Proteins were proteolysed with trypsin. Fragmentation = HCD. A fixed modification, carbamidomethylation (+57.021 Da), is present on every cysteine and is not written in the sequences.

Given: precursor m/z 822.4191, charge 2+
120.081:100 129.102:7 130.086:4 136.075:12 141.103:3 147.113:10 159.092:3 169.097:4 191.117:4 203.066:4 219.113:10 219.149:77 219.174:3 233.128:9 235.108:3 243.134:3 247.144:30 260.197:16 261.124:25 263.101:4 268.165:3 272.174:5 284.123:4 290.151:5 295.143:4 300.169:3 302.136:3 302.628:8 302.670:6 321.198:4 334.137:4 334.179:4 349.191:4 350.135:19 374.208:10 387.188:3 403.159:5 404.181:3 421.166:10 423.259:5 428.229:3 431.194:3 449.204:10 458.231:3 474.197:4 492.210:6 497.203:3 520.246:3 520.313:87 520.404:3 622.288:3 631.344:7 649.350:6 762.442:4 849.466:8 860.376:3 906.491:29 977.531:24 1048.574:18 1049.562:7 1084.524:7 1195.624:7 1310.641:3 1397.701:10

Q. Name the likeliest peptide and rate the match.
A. FVSDFAAGSLEPYIK
Match confidence: confident, 99%
Lower-ranked matches: nothing close

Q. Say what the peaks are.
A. 120.081 -> immonium F, 129.102 -> y1-H2O, 130.086 -> y1-NH3, 136.075 -> immonium Y, 147.113 -> y1, 191.117 -> int. FA-CO, 203.066 -> int. SD, 219.113 -> int. FA, 219.149 -> a2, 233.128 -> int. PY-CO, 235.108 -> int. DF-CO, 243.134 -> int. LE, 247.144 -> b2, 260.197 -> y2, 261.124 -> int. PY, 263.101 -> int. DF, 284.123 -> int. VSD-H2O, 290.151 -> int. FAA, 302.136 -> int. VSD, 334.137 -> int. DFA, 334.179 -> b3, 350.135 -> int. SDF, 374.208 -> int. PYI, 387.188 -> int. GSLE, 423.259 -> y3, 431.194 -> b4-H2O, 449.204 -> b4, 520.313 -> y4, 631.344 -> y5-H2O, 649.350 -> y5, 762.442 -> y6, 849.466 -> y7, 906.491 -> y8, 977.531 -> y9, 1048.574 -> y10, 1195.624 -> y11, 1310.641 -> y12, 1397.701 -> y13

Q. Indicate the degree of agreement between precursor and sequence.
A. That is an error of -0.4 ppm, since the calculated m/z is 822.4194.